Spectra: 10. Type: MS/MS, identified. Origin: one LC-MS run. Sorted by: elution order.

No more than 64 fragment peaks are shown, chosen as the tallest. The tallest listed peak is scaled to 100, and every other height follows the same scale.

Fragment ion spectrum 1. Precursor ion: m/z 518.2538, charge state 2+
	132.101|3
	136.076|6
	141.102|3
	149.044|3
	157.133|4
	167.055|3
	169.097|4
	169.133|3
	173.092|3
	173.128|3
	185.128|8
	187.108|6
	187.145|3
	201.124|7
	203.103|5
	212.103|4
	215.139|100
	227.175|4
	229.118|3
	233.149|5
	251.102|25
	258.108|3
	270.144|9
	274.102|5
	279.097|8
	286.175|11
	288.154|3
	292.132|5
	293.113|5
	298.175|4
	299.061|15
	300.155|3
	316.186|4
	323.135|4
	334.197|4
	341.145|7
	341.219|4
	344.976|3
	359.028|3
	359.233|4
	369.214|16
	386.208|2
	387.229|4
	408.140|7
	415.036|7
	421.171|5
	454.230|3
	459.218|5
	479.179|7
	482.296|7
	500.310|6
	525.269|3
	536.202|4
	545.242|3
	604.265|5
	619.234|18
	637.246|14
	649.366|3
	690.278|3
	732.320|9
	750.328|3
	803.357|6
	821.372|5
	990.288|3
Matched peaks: y2 215.139, y3 286.175, y5 500.310, b2 279.097, b3 408.140, b4 536.202, b5 637.246, b6 750.328, b7 821.372, y5-H2O 482.296, b5-H2O 619.234, b6-H2O 732.320, b7-H2O 803.357, a2 251.102, int(AP-CO) 141.102, int(LA-CO) 157.133, int(AP) 169.097, int(LA) 185.128, int(EQ) 258.108, int(YE) 293.113, int(YEQ) 421.171, immonium Y 136.076
Best match: DYEQTLAPV
Estimated confidence: 0.99
Formula: C46H70N10O17
Calculated monoisotopic mass: 1034.4920 Da
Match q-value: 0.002

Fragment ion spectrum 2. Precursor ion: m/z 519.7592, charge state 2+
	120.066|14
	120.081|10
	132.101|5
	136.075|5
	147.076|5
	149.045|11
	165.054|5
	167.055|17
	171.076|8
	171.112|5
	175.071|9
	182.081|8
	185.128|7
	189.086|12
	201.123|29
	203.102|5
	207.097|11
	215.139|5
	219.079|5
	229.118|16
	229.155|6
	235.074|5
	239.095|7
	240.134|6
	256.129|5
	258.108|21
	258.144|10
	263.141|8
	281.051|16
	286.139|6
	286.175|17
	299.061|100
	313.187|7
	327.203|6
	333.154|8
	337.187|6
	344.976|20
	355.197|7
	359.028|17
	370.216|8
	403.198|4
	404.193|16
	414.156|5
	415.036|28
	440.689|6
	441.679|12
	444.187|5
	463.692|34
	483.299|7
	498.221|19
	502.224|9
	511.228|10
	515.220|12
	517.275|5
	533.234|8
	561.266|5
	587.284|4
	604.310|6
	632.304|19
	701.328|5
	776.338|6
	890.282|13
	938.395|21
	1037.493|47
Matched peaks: y1 120.066, y2 207.097, b2 229.118, b3 286.139, b5 561.266, b6 632.304, y2-H2O 189.086, a2 201.123, a3 258.144, a6 604.310, immonium F 120.081
Best match: VEGFQAISST
Estimated confidence: 0.85
Formula: C45H71N11O17
Calculated monoisotopic mass: 1037.5029 Da
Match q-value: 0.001

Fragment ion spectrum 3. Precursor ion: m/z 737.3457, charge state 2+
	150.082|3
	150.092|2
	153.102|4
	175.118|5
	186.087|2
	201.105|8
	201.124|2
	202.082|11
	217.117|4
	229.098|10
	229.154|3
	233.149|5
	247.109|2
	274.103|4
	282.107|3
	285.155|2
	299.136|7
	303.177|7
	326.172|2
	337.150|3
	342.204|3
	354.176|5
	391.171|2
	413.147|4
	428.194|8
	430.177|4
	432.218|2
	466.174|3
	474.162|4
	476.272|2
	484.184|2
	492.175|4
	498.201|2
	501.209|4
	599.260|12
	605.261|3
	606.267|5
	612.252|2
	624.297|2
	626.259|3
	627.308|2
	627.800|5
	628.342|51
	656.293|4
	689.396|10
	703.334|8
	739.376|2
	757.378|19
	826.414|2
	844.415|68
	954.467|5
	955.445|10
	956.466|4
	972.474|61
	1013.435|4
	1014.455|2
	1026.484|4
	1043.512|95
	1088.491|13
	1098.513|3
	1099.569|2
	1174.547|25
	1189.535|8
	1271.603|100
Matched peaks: y1 175.118, y2 303.177, y3 432.218, y5 628.342, y6 757.378, y7 844.415, y8 972.474, y9 1043.512, y10 1174.547, y11 1271.603, b2 202.082, b3 299.136, b4 430.177, b5 501.209, y6-H2O 739.376, y7-H2O 826.414, y8-H2O 954.467, y8-NH3 955.445, y9-NH3 1026.484, y11-H2O 2+ 627.308, y11-NH3 2+ 627.800, b3-NH3 282.107, b4-NH3 413.147, b5-NH3 484.184, b6-NH3 612.252, int(PM-CO) 201.105, int(PM) 229.098, int(EPV) 326.172, int(PMAQ) 428.194
Best match: SNPMAQSEPVEQR as its M+1 isotope
Estimated confidence: 0.99
Formula: C59H97N19O23S
Calculated monoisotopic mass: 1471.6725 Da
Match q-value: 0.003

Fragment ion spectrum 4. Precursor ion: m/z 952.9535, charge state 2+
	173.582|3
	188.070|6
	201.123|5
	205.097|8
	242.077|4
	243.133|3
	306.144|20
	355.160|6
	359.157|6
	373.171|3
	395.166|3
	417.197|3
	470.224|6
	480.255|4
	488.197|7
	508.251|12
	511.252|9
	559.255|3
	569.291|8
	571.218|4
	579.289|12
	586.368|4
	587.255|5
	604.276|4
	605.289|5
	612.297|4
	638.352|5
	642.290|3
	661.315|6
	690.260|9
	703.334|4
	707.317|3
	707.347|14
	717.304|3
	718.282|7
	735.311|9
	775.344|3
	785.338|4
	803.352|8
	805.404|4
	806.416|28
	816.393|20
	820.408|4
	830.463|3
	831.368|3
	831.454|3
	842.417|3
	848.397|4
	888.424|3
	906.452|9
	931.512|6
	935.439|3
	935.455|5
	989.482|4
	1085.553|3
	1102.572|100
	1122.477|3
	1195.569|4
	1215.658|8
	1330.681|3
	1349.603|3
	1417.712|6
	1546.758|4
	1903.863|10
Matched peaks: y5 605.289, y7 805.404, y8 906.452, y10 1102.572, y11 1215.658, y12 1330.681, y13 1417.712, y14 1546.758, b4 359.157, b5 488.197, b7 690.260, y10-NH3 1085.553, b3-H2O 242.077, b8-H2O 785.338, int(SGVE) 373.171
Best match: DSGVESDIPVTTVQTDNK
Estimated confidence: 0.90
Formula: C78H129N21O34
Calculated monoisotopic mass: 1903.9011 Da
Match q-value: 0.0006

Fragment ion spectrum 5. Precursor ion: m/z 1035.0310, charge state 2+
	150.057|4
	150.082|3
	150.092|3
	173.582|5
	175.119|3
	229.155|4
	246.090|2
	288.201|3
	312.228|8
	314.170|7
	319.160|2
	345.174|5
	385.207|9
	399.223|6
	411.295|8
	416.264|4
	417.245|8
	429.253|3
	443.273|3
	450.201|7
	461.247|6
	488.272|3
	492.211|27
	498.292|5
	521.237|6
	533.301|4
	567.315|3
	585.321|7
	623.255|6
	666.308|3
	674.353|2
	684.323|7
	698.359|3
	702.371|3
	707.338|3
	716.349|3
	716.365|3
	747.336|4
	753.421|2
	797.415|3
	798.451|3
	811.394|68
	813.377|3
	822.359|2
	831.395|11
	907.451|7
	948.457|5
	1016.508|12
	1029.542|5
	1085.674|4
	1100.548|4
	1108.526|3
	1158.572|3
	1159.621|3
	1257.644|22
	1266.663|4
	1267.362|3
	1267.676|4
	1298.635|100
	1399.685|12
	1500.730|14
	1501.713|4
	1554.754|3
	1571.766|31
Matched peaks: y12 1298.635, y13 1399.685, y14 1500.730, y15 1571.766, b3 314.170, b4 385.207, b5 498.292, b16 2+ 797.415, b8-H2O 753.421, int(VDAI) 399.223
Best match: VVDAIATTPTGAQDRPVTEQ
Estimated confidence: 0.90
Formula: C87H145N25O33
Calculated monoisotopic mass: 2068.0437 Da
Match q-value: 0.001

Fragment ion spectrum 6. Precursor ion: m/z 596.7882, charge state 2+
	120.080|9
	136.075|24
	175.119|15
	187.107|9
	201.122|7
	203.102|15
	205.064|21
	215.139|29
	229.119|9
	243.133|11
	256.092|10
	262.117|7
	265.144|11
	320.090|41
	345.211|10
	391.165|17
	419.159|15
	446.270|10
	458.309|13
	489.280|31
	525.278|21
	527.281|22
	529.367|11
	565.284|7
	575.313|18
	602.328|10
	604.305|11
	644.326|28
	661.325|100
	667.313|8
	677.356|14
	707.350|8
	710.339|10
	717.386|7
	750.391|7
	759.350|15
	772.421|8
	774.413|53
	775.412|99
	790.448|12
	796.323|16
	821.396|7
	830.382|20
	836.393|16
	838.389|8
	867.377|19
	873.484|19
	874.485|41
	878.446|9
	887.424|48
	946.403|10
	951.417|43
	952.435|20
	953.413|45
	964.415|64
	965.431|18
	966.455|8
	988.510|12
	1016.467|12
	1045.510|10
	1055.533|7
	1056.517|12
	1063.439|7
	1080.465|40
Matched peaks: y1 175.119, y4 489.280, y5 604.305, y6 661.325, y7 774.413, y8 873.484, y9 988.510, y10 1045.510, b2 205.064, b3 320.090, b4 419.159, b3-CH4SO 256.092, a4 391.165
Best match: M(ox)GDVIGDLNSR
Estimated confidence: 0.99
Formula: C47H81N15O19S
Calculated monoisotopic mass: 1191.5554 Da
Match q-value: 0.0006

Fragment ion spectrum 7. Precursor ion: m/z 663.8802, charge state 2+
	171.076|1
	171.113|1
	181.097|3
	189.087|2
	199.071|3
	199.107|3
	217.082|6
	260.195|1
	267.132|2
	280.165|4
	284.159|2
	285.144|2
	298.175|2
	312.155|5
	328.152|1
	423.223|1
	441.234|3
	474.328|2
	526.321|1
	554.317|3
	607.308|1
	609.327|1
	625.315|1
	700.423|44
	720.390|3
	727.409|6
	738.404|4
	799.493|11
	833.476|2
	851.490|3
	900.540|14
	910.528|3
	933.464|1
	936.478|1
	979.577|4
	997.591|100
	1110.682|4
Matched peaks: y2 260.195, y4 474.328, y6 700.423, y7 799.493, y8 900.540, y9 997.591, y10 1110.682, b2 217.082, y9-H2O 979.577, b2-H2O 199.071, b3-H2O 312.155, b6-H2O 609.327, a2 189.087, int(PT-CO) 171.113, int(PT-H2O) 181.097, int(PT) 199.107, int(PTV-H2O) 280.165, int(PTV) 298.175, int(PET) 328.152, int(PETI) 441.234, int(PETII) 554.317, int(PTVPET) 625.315
Best match: N(deam)TLPTVPETIIK
Estimated confidence: 0.95
Formula: C60H103N13O20
Calculated monoisotopic mass: 1325.7442 Da
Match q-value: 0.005

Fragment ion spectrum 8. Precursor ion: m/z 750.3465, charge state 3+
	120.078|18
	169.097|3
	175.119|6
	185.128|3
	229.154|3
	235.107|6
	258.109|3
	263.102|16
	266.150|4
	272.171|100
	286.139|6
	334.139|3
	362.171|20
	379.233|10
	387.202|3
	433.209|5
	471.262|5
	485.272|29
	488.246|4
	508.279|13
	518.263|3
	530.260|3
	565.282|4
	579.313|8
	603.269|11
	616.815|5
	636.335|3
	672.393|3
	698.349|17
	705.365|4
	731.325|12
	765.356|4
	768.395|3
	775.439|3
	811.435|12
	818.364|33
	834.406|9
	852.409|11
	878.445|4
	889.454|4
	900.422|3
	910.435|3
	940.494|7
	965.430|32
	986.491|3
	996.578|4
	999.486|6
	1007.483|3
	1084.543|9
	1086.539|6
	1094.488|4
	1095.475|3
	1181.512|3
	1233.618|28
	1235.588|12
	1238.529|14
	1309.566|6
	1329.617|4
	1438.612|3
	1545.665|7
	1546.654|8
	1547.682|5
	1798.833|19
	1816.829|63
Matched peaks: y1 175.119, y2 272.171, y3 387.202, y4 488.246, y5 603.269, y6 731.325, y7 818.364, y8 965.430, y9 1094.488, y10 1181.512, y11 1238.529, y12 1309.566, y13 1438.612, y17 1816.829, b2 263.102, b3 362.171, b4 433.209, b5 530.260, b7 698.349, b8 811.435, y17-H2O 1798.833, y17-NH3 2+ 900.422, a2 235.107, int(AP) 169.097, int(AI) 185.128, int(EAG) 258.109, int(APP) 266.150, int(DVA) 286.139, int(PPAI) 379.233, int(PPAIE) 508.279, int(PPAIEA) 579.313
Best match: FDVAPPAIEAGSEFSQDTDPR
Estimated confidence: 0.90
Formula: C98H145N25O36
Calculated monoisotopic mass: 2248.0284 Da
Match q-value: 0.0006

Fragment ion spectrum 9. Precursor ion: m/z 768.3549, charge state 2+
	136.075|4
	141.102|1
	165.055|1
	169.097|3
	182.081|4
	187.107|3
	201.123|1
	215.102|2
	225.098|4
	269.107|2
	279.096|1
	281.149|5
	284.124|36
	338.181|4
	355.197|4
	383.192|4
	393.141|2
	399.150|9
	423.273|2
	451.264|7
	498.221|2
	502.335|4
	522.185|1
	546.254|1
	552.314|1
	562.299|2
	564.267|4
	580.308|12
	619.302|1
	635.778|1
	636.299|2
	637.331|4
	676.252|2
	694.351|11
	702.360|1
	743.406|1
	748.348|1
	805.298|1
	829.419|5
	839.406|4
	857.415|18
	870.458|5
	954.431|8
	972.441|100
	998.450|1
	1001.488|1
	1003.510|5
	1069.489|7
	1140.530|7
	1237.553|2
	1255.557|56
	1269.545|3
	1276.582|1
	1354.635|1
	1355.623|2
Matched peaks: y1 182.081, y2 281.149, y5 564.267, b2 225.098, b3 338.181, b4 451.264, b5 580.308, b6 637.331, b7 694.351, b8 857.415, b9 972.441, b10 1069.489, b11 1140.530, b12 1255.557, b13 1354.635, y5-H2O 546.254, b5-H2O 562.299, b8-H2O 839.406, b9-H2O 954.431, b12-H2O 1237.553, a4 423.273, a5 552.314, a8 829.419, int(PA-CO) 141.102, int(PA) 169.097, int(DV-CO) 187.107, int(SI) 201.123, int(DV) 215.102, int(YD) 279.096, int(DPA) 284.124, int(PADV) 383.192, int(GGYD) 393.141, int(DPAD) 399.150, immonium Y 136.075
Best match: HSILEGGYDPADVY
Estimated confidence: 0.99
Formula: C69H98N16O24
Calculated monoisotopic mass: 1534.6940 Da
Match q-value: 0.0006

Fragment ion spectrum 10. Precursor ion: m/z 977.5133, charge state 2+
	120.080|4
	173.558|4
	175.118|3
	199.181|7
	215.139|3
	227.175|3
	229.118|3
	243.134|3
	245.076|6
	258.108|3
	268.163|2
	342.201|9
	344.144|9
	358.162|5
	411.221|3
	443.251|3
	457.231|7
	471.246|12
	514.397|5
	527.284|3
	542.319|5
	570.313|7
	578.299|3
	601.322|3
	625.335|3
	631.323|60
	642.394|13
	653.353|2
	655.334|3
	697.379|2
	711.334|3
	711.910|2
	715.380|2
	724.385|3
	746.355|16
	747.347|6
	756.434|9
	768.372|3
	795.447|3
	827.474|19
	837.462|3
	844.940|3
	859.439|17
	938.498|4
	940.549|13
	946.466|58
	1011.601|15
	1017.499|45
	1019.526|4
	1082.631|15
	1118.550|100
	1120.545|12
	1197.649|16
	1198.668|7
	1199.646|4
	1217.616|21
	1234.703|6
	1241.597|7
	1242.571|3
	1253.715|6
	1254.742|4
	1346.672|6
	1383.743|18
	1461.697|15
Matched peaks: y1 175.118, y6 642.394, y7 756.434, y8 827.474, y9 940.549, y10 1011.601, y11 1082.631, y12 1197.649, y13 1383.743, b2 243.134, a2 215.139
Best match: LEAEGAWDAALANPGVLTR
Estimated confidence: 0.90
Formula: C86H136N24O28
Calculated monoisotopic mass: 1952.9956 Da
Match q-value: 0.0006

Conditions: Sample species: Schaalia odontolytica. Sample conditions: material: cell wall; medium: brain heart infusion (BHI) broth; time: 24 h growth; extract: mutanolysin-released cell wall proteins. The enzyme used for digestion was trypsin. MS/MS acquired on Orbitrap Fusion.